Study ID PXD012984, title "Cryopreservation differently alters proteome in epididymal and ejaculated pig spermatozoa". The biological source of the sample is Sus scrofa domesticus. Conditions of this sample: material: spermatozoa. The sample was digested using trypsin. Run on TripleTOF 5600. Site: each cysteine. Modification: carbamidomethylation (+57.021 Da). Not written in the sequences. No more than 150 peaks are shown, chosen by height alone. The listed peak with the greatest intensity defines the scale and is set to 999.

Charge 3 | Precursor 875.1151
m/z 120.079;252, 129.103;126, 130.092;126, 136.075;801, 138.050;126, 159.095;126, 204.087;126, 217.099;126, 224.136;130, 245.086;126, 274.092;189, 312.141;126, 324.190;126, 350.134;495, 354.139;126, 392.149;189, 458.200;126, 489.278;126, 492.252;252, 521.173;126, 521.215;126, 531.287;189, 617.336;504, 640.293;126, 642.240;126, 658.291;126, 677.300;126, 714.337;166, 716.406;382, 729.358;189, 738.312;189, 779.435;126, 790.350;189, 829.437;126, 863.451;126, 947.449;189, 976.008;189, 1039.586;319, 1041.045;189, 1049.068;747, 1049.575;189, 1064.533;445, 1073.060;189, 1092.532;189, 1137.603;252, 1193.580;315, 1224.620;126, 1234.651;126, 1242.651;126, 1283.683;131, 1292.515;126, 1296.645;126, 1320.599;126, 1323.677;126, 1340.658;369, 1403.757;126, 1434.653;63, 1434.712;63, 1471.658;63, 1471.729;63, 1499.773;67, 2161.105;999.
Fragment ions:
m/z 120.079: imm F
m/z 136.075: imm Y
m/z 350.134: b3
m/z 489.278: y4
m/z 617.336: y5
m/z 716.406: y6
m/z 976.008: y16++
m/z 1039.586: b9
m/z 1064.533: y9
m/z 1137.603: y19++
m/z 1193.580: y10
m/z 1283.683: b11
m/z 1340.658: y11
m/z 2161.105: y18
Possible sequences: {"GEYLPLRPLPM(ox)FESNFVQVTNR": "90%"}
Chemical formula: C119H183N31O34S | Monoisotopic mass: 2622.3264 Da | Precursor mass error: -1.1 ppm | Share of listed intensity explained: 44% | Backbone bonds with an ion: 10 of 21 | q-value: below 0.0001 | Measured neutral mass: 2622.323 Da